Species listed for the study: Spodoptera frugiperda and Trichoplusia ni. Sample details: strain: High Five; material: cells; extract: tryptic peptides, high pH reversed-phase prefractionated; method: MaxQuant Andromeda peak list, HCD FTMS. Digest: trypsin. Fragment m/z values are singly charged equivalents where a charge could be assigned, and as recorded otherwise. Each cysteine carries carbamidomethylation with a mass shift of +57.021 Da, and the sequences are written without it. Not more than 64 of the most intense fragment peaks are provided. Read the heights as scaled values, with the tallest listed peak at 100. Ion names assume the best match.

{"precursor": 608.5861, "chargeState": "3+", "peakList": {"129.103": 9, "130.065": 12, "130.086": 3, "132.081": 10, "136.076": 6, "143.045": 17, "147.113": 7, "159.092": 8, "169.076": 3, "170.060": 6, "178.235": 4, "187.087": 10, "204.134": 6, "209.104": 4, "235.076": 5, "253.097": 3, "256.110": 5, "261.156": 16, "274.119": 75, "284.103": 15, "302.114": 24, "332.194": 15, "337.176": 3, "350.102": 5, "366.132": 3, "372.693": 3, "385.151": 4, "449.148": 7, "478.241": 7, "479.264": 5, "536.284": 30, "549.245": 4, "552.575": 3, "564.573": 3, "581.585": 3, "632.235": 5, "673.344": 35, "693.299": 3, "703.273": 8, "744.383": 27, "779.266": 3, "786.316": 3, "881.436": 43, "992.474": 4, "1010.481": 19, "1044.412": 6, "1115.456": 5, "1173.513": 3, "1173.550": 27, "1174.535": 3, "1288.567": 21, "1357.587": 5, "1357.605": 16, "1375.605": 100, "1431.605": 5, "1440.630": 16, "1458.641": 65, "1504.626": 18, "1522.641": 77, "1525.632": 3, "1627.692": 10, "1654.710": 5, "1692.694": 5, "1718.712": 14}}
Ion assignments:
mz,ion
1375.61,y13
1522.64,y14
274.12,a2
1458.64,y14-CH4SO
881.44,y9
673.34,y7
536.28,y6
1173.55,y11
744.38,y8
302.11,b2
1288.57,y12
1010.48,y10
1504.63,y14-H2O
261.16,y3
332.19,y4
284.10,b2-H2O
129.10,y1-H2O
159.09,W immonium
449.15,b3
147.11,y1
204.13,y2
136.08,Y immonium
479.26,y5
235.08,internal-M[+15.9949]S
1357.59,y13-H2O
350.10,internal-M[+15.9949]SD
992.47,y10-H2O
385.15,b3-CH4SO
209.10,internal-HA
130.09,y1-NH3
372.69,y8++
366.13,internal-SDY
337.18,y7++
Peptide call: DWM[+15.9949]SDYEHAHGFAGGK (confidence 0.99)
Monoisotopic mass: 1822.7369 Da
Intensity explained: 77%
Cleavages seen: 14 of 15
Measured neutral mass: 1822.736 Da
Order not shown by the fragments: D1-W2